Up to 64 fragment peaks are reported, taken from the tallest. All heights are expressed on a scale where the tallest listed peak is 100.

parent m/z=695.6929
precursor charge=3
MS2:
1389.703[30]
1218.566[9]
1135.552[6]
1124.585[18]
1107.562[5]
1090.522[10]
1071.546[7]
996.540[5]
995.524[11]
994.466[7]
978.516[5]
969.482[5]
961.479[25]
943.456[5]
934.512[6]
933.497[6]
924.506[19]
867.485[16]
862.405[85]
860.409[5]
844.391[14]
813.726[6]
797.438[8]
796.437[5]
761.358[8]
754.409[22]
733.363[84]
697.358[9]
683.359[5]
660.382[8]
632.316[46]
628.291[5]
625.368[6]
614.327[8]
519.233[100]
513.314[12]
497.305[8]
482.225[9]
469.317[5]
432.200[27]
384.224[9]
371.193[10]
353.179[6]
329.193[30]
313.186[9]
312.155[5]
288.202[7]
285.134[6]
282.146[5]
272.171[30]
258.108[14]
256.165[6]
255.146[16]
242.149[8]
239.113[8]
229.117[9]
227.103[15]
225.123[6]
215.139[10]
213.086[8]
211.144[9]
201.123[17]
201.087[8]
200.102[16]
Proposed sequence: AIAQLQELGAEVETISC[Carbamidomethyl]PR (prob. 0.99)
Chemical formula: C88H149N25O31S
Calculated mass: 2084.0572 Da
Precursor mass error: -0.2 ppm
Matched intensity: 71%
Protein match: Glutamyl-tRNA(Gln) amidotransferase subunit A (gatA, B1XJG8)
Protein positions: 282-300
Precursor neutral mass: 2084.057 Da
Residues the ladder does not order: A1-A3, P18-R19
Fragment annotation:
200.10 int AQ
201.09 int AE
201.12 int IS
215.14 int TI
229.12 int EV
242.15 int QL
255.15 y2-NH3
256.17 b3
258.11 int QE
272.17 y2
313.19 int IAQ
353.18 int LQE-H2O
371.19 int LQE
384.22 b4
432.20 y3
497.31 b5
519.23 y4
625.37 b6
632.32 y5
733.36 y6
754.41 b7
844.39 y7-H2O
862.41 y7
867.49 b8
924.51 b9
943.46 y8-H2O
961.48 y8
978.52 b10-NH3
1090.52 y9
1107.56 b11-NH3
1124.59 b11
1218.57 y11

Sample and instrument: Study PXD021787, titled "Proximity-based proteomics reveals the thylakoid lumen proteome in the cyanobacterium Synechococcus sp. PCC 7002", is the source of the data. The study covers Synechococcus sp. and Picosynechococcus sp. PCC 7002. In vivo biotin-phenol/H2O2 labelling, bead-beating lysis in RIPA buffer, streptavidin bead enrichment, on-bead trypsin digestion, STAGE-tip desalting; nanoLC on BEH C18 with a 160 min gradient, Q Exactive HF-X top-12 DDA; MaxQuant LFQ. Sample details: strain: PCC 7002; material: cells; medium: A+ medium, 37 °C, continuous light; treatment: biotin-phenol 2.5 mM 30 min then H2O2 10 mM 1 min (APEX2 labelling); extract: streptavidin enrichment of biotinylated proteins, on-bead trypsin digest. Protein digestion was performed with trypsin. Tandem mass spectra were obtained on Q Exactive HF-X. The software merged each recognised isotope cluster into one peak at charge 1.